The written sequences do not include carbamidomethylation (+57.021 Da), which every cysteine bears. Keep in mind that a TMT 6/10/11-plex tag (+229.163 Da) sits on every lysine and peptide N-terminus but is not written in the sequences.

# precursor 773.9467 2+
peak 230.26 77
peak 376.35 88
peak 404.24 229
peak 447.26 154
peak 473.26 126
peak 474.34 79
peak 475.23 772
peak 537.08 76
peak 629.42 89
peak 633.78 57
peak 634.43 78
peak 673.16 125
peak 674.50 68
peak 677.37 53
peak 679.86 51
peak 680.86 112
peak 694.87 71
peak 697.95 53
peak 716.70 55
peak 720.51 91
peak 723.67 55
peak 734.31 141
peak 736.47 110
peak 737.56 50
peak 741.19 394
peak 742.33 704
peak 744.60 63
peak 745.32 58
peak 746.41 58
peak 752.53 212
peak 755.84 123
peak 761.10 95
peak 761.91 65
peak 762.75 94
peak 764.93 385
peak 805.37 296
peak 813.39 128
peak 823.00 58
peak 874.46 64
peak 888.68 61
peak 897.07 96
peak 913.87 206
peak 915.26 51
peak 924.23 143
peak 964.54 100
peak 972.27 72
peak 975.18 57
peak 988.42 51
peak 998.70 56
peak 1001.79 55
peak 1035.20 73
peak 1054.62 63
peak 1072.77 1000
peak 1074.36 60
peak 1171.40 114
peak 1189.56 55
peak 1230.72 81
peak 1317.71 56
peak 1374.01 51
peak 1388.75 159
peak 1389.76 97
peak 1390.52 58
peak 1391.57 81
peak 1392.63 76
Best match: SSAPGIAGSDVK (high, 99%)
Mods: only the fixed ones | Calculated monoisotopic mass: 1545.8768 Da | Explained intensity: 50% | Bond coverage: 8 of 11 | From protein: Ribosome-releasing factor 2, mitochondrial (Gfm2, Q8R2Q4) | Position in protein: 46-57 | Taxon: Mus musculus | Neutral mass: 1545.879 Da
Interpreted peaks:
peak 230.26 77 none
peak 376.35 88 y1 or a2
peak 404.24 229 b2
peak 447.26 154 a3
peak 473.26 126 none
peak 474.34 79 none
peak 475.23 772 y2 or b3
peak 537.08 76 none
peak 629.42 89 b5
peak 633.78 57 none
peak 634.43 78 none
peak 673.16 125 none
peak 674.50 68 none
peak 677.37 53 y4
peak 679.86 51 none
peak 680.86 112 none
peak 694.87 71 none
peak 697.95 53 none
peak 716.70 55 none
peak 720.51 91 none
peak 723.67 55 none
peak 734.31 141 y5
peak 736.47 110 none
peak 737.56 50 none
peak 741.19 394 none
peak 742.33 704 b6
peak 744.60 63 none
peak 745.32 58 none
peak 746.41 58 none
peak 752.53 212 none
peak 755.84 123 none
peak 761.10 95 none
peak 761.91 65 none
peak 762.75 94 none
peak 764.93 385 p-H2O++
peak 805.37 296 y6
peak 813.39 128 b7
peak 823.00 58 none
peak 874.46 64 none
peak 888.68 61 none
peak 897.07 96 none
peak 913.87 206 none
peak 915.26 51 none
peak 924.23 143 none
peak 964.54 100 none
peak 972.27 72 none
peak 975.18 57 none
peak 988.42 51 none
peak 998.70 56 none
peak 1001.79 55 none
peak 1035.20 73 none
peak 1054.62 63 y9-H2O
peak 1072.77 1000 y9
peak 1074.36 60 none
peak 1171.40 114 b11
peak 1189.56 55 none
peak 1230.72 81 y11
peak 1317.71 56 none
peak 1374.01 51 none
peak 1388.75 159 none
peak 1389.76 97 none
peak 1390.52 58 none
peak 1391.57 81 none
peak 1392.63 76 none

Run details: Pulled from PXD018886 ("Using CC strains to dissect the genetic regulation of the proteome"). Sample from Mus musculus. The sample: material: liver; strain: Collaborative Cross inbred strains (mixed); mixed: 10 Collaborative Cross mice of both sexes plus pooled reference channel. Enzymatic digestion was performed using trypsin. Instrument: Orbitrap Fusion Lumos; fragmentation: CID. MS2 resolution: low (0.5 m/z tolerance).